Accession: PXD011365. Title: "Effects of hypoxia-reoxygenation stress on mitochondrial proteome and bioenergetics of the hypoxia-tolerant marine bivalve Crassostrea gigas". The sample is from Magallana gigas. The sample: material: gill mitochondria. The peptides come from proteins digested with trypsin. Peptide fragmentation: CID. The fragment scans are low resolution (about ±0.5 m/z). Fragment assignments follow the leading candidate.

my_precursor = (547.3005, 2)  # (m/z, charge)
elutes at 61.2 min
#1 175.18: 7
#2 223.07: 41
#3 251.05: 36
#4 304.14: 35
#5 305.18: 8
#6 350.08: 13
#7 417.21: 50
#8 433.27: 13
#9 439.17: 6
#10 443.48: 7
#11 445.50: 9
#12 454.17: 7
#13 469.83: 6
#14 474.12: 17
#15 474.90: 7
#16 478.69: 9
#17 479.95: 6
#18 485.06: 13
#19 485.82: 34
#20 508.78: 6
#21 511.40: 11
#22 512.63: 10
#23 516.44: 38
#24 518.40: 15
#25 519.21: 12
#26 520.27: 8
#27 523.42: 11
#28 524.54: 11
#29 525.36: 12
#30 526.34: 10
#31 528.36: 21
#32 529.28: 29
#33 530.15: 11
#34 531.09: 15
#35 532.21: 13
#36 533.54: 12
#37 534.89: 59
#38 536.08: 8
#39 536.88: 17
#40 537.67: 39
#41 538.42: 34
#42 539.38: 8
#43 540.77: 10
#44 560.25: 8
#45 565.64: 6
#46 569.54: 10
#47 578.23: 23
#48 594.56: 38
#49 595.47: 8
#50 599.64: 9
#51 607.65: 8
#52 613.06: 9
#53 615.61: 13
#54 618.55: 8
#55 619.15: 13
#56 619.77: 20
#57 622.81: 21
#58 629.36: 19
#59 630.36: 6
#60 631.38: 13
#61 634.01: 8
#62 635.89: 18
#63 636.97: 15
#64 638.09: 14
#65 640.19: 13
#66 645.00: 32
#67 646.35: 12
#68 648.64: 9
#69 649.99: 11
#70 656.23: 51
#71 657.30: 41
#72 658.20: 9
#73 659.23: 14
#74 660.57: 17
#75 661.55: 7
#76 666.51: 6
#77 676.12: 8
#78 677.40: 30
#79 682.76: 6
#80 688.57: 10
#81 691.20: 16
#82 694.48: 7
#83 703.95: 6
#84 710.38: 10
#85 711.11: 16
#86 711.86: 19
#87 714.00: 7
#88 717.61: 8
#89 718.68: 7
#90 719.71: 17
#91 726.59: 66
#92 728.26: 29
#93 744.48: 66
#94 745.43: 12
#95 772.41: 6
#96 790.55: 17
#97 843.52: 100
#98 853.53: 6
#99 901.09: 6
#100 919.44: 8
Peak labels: y1 +R at 175.18; y2 +E at 304.14; y3 +L at 417.21; y4 +V at 516.44; y5 +L at 629.36; y6 +D at 744.48; y7 +V at 843.52; b2 +SY at 251.05; b3 +V at 350.08; b5 +DL at 578.23; b6 +V at 677.40; b8 +LE at 919.44; b5-H2O at 560.25; b7-H2O at 772.41; a2 at 223.07; y5 iso1 at 630.36; y6 iso1 at 745.43
Likeliest peptide: SYVDLVLER - 99%
Bond coverage: 7 of 8; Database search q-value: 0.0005; Order not fixed by the main ion series: S1-Y2